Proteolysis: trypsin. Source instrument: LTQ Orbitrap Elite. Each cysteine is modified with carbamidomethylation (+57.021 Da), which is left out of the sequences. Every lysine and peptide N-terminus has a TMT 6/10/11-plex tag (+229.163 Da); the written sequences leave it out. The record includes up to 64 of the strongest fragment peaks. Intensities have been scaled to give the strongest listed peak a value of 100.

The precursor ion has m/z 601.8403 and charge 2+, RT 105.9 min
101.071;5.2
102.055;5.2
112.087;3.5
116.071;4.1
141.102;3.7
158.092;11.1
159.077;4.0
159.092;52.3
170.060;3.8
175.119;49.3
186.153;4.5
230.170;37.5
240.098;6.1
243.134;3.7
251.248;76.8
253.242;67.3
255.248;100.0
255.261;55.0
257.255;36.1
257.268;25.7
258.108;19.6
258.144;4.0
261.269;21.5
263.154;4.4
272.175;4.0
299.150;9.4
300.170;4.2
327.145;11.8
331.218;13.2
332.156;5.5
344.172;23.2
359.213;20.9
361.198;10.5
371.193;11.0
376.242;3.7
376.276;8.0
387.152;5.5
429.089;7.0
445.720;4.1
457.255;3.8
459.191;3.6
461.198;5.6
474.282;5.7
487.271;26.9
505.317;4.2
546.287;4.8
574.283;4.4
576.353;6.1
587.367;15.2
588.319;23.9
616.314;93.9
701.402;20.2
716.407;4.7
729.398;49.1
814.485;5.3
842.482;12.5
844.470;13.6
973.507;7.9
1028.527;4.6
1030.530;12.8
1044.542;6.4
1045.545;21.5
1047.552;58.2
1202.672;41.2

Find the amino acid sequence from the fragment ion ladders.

The neutral mass of the precursor (m/z 601.8403, 2+) is 1201.666 Da.

y series, read from the C-terminus, beginning at water plus a proton (19.018):
y1 175.119: +156.101 = R
y2 361.198: +186.079 = W
y3 474.282: +113.084 = L/I
y4 587.367: +113.085 = L/I
y5 716.407: +129.040 = E
y6 844.470: +128.063 = Q
Taking the last y ion from MH+ leaves 358.20 = E with the terminal +229.16

Reading the b ions from the N-terminus, with a proton (1.007) as the start:
b1 359.213: +358.206 = E with the terminal +229.16
b2 487.271: +128.058 = Q
b3 616.314: +129.043 = E
b4 729.398: +113.084 = L/I
b5 842.482: +113.084 = L/I
From the last b ion to the whole peptide (MH+ - H2O): 342.18 = maybe R + W; order not shown

The sequence assigned to this spectrum is EQELLWR, and its computed mass is 1201.666 Da. The ladders do not distinguish L from I.

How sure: 99%
Assigned peaks: 175.12: y1 +R, 361.20: y2 +W, 474.28: y3 +L, 587.37: y4 +L, 716.41: y5 +E, 844.47: y6 +Q, 359.21: b1 +E, 487.27: b2 +Q, 616.31: b3 +E, 729.40: b4 +L, 842.48: b5 +L, 158.09: y1-NH3, 344.17: y2-NH3, 457.26: y3-NH3, 331.22: a1, 588.32: a3, 701.40: a4, 814.49: a5, 1202.67: parent, 371.19: int. QEL, 101.07: imm Q, 102.06: imm E, 112.09: imm R-NH3, 159.09: imm W, 230.17: cleaved tag